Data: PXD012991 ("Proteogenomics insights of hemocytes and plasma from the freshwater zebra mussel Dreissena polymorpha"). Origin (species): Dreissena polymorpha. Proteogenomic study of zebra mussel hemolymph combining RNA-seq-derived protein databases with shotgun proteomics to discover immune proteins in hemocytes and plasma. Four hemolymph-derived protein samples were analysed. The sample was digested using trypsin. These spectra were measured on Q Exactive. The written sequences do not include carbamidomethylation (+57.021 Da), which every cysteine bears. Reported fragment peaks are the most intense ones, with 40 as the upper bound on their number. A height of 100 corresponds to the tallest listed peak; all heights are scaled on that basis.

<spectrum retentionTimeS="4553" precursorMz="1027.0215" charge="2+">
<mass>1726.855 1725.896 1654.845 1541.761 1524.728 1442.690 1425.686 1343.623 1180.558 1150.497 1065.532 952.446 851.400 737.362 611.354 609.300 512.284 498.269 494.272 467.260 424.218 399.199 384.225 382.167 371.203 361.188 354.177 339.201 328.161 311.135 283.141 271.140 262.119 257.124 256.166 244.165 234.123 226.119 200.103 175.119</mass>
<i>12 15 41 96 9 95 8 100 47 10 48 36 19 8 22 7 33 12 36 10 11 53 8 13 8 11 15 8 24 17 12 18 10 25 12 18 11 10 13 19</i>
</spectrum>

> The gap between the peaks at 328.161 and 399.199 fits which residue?
Gap 71.038: alanine (A), residue mass 71.037.

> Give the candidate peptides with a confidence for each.
GAQAAIVVYDITNQDTFAR
How sure: very high, 99%
Alternative assignments: none

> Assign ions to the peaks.
- 1343.623: y11
- 1541.761: y13
- 1442.690: y12
- 399.199: b5
- 1065.532: y9
- 1180.558: y10
- 1654.845: y14
- 952.446: y8
- 494.272: y4
- 512.284: b6
- 257.124: b3
- 328.161: b4
- 611.354: b7
- 175.119: y1
- 851.400: y7
- 271.140: internal AQA
- 311.135: b4-NH3
- 1725.896: y15
- 200.103: internal AQ
- 256.166: internal AAI
- 1524.728: y13-NH3
- 384.225: internal QAAI
- 371.203: a5
- 737.362: y6
- 609.300: y5

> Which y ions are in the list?
y1, y4, y5, y6, y7, y8, y9, y10, y11, y12, y13, y14 and y15.

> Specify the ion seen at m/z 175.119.
Peak m/z 175.119 -> y1: the last residue (R), charge 1+.